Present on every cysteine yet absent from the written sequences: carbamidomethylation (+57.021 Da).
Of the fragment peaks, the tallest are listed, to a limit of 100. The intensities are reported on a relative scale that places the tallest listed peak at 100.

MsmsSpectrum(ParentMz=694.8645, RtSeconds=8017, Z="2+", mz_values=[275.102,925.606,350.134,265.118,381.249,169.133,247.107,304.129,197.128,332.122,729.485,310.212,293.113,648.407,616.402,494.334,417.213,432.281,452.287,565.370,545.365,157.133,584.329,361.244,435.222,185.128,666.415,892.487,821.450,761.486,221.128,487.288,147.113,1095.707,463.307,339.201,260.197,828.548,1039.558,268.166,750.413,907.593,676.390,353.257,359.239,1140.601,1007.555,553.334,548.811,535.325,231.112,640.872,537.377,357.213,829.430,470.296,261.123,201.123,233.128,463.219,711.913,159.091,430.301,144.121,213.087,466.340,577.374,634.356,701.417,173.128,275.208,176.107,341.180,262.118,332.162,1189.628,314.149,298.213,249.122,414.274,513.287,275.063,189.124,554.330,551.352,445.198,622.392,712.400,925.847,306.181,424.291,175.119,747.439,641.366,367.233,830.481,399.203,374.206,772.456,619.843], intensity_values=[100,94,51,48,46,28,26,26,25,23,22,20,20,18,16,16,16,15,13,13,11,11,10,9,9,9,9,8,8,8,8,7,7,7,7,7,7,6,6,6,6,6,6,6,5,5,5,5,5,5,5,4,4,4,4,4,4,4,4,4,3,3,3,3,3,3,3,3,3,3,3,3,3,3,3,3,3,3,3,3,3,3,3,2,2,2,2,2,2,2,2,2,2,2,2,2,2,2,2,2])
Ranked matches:
1. FTTFAAYLDALR (90%)
Theoretical neutral mass: 1387.7136 Da
Mass error: +0.6 ppm
Explained intensity: 6%
Backbone bonds with an ion: 7 of 11
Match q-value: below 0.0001
Protein: N-acyl-D-amino-acid deacylase (Rmet_5093, Q1LD24)
Protein positions: 133-144
Species: Cupriavidus metallidurans
Neutral mass: 1387.714 Da
Residues the ladder does not order: F1-T2, Y7-D9, A10-L11
Marked peaks:
175.12  y1
221.13  a2
231.11  b2-H2O
249.12  b2
332.16  b3-H2O
359.24  y3
750.41  y6
821.45  y7
892.49  y8
1039.56  y9
1140.60  y10
Looks chimeric with: EYGIPVIAIATLK, charge 2, m/z 694.41; its peaks: y1 147.11, y2 260.20, b2 293.11, b3 350.13, y3 361.24, y4 432.28, b4 463.22, y5 545.37, y6 616.40, y7 729.49, y8 828.55, y9 925.61, y11 1095.71

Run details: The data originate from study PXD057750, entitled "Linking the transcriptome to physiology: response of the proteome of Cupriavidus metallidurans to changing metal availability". Organism: Cupriavidus metallidurans CH34. Sample details: medium: Tris-buffered mineral salt medium with sodium gluconate. Peptides were generated by digestion with trypsin. The instrument in this experiment was Orbitrap Exploris 480; ions were fragmented by HCD.